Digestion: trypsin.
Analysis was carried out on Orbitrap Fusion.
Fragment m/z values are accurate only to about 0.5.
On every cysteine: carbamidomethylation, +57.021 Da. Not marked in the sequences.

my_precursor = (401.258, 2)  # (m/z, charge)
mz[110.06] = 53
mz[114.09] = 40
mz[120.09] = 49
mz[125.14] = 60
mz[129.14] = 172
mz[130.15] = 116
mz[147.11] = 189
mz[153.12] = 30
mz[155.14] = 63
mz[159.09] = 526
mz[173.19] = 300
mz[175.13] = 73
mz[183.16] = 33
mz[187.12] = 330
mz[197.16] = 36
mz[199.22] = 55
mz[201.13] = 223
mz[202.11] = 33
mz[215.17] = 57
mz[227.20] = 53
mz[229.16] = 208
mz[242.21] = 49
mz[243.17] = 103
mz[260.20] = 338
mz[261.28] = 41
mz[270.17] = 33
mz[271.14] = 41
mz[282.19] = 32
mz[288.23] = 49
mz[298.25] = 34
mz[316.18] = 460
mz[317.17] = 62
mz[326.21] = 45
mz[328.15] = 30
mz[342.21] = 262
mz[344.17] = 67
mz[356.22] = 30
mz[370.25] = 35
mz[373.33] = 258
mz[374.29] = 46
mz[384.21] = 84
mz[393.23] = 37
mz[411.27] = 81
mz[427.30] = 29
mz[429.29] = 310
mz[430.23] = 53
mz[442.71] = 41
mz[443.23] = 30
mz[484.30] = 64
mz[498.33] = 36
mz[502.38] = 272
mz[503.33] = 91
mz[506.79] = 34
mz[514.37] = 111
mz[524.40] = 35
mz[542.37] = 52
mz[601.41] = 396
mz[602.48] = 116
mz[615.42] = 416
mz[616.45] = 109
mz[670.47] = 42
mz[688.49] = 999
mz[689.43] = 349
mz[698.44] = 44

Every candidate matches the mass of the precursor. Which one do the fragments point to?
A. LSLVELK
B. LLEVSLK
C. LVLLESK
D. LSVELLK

D; LSVELLK. How many b and y ions does each candidate match? 6 for A, 7 for B, 3 for C and 9 for D.

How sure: 0.99
Fragment annotation:
129.14: y1-H2O
147.11: y1
173.19: a2
183.16: b2-H2O
201.13: b2
242.21: y2-H2O
243.17: y2-NH3
260.20: y2
282.19: b3-H2O
373.33: y3
374.29: y3 iso1
411.27: b4-H2O
429.29: b4
430.23: b4 iso1
484.30: y4-H2O
502.38: y4
503.33: y4 iso1
514.37: a5
524.40: b5-H2O
542.37: b5
601.41: y5
602.48: y5 iso1
670.47: y6-H2O
688.49: y6
689.43: y6 iso1